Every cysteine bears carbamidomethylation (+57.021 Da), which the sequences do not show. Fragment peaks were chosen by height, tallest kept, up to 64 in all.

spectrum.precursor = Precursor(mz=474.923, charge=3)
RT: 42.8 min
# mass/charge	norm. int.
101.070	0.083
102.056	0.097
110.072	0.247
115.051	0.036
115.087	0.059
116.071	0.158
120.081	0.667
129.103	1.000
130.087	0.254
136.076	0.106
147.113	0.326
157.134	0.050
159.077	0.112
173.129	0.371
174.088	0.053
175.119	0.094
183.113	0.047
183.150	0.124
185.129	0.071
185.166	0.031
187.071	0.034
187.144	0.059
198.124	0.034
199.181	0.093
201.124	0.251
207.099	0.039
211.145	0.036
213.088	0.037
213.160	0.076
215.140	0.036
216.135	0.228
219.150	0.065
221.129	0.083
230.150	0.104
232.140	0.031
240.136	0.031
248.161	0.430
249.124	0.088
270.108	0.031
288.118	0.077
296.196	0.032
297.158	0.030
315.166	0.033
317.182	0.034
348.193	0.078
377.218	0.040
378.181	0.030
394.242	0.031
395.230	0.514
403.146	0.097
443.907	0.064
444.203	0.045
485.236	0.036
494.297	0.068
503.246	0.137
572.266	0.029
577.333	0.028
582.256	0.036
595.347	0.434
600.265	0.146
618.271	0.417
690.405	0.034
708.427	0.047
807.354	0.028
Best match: SKTGEDPLTVFTK
Certainty: confident
Modified residues: none
Chemical formula: C63H103N15O22
Backbone bonds with an ion: 10 of 12
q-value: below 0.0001
Protein: Small ribosomal subunit protein uS7 (rpsG, A0AA87NQS2)
Location: 52-64
Neutral mass: 1421.747 Da
Order taken from the database: S1-K2, G4-E5
Assigned peaks:
| m/z | ion |
|---|---|
| 147.113 | y1+ |
| 248.161 | y2+ |
| 395.230 | y3+ |
| 494.297 | y4+ |
| 595.347 | y5+ |
| 708.427 | y6+ |
| 216.135 | b2+ |
| 317.182 | b3+ |
| 503.246 | b5+ |
| 618.271 | b6+ |
| 129.103 | y1-H2O+ |
| 130.087 | y1-NH3+ |
| 230.150 | y2-H2O+ |
| 116.071 | y2-NH3++ |
| 377.218 | y3-H2O+ |
| 577.333 | y5-H2O+ |
| 394.242 | y7-H2O++ |
| 198.124 | b2-H2O+ |
| 485.236 | b5-H2O+ |
| 600.265 | b6-H2O+ |
| 159.077 | internal TG |
| 173.129 | internal TV-CO |
| 183.113 | internal TV-H2O |
| 183.150 | internal PL-CO |
| 187.071 | internal GE |
| 187.144 | internal LT-CO |
| 201.124 | internal TV |
| 211.145 | internal PL |
| 213.088 | internal DP |
| 215.140 | internal LT |
| 221.129 | internal FT-CO |
| 249.124 | internal FT |
| 270.108 | internal TGE-H2O |
| 288.118 | internal TGE |
| 348.193 | internal TVF |
| 403.146 | internal TGED |
| 102.056 | immonium E |
| 120.081 | immonium F |

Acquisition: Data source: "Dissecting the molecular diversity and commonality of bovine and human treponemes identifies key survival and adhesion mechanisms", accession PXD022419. Conditions of this sample: material: cell pellet. The digestion used trypsin. Measurements were performed with Q Exactive as the instrument.